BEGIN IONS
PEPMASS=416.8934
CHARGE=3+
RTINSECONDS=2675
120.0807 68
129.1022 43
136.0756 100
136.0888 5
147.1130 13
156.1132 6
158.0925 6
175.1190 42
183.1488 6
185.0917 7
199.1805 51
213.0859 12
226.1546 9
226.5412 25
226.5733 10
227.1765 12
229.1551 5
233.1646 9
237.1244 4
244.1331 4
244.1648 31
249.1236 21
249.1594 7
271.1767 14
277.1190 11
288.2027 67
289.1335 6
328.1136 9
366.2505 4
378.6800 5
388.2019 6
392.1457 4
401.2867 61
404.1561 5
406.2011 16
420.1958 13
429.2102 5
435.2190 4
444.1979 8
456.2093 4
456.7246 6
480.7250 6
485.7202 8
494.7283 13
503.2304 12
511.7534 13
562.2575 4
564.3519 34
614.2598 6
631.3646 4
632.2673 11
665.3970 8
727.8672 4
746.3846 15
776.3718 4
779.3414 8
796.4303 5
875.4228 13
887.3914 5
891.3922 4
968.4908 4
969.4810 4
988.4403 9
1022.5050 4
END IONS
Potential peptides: {"LIFEDC(cam)KVPK": "firm"}
Modifications: carbamidomethylation on C6
Chemical formula: C57H93N13O16S
Theoretical neutral mass: 1247.6584 Da
Backbone bonds with an ion: 6 of 9
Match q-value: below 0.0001
From protein: Acyl-CoA dehydrogenase (Ferpe_1160, H9UCL6)
Specificity: one end was not made by the enzyme
Peak identities: 120.0807 is immonium F | 129.1022 is y1-H2O | 147.1130 is y1 | 199.1805 is a2 | 226.1546 is y2-H2O | 227.1765 is b2 | 244.1648 is y2 | 388.2019 is internal C(cam)KV | 392.1457 is internal FED | 429.2102 is y7-H2O++ | 503.2304 is y8-NH3++ | 511.7534 is y8++ | 631.3646 is y5 | 746.3846 is y6 | 875.4228 is y7 | 1022.5050 is y8

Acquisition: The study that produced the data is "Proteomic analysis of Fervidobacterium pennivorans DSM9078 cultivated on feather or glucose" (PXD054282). The sample originates from Fervidobacterium pennivorans DSM 9078. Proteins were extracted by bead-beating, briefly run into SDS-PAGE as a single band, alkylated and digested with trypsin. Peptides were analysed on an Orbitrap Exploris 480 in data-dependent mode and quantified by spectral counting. Sample conditions: strain: DSM 9078; genome: CP003260. Proteins were subjected to digestion with trypsin. Measurements were performed with Orbitrap Exploris 480 as the instrument.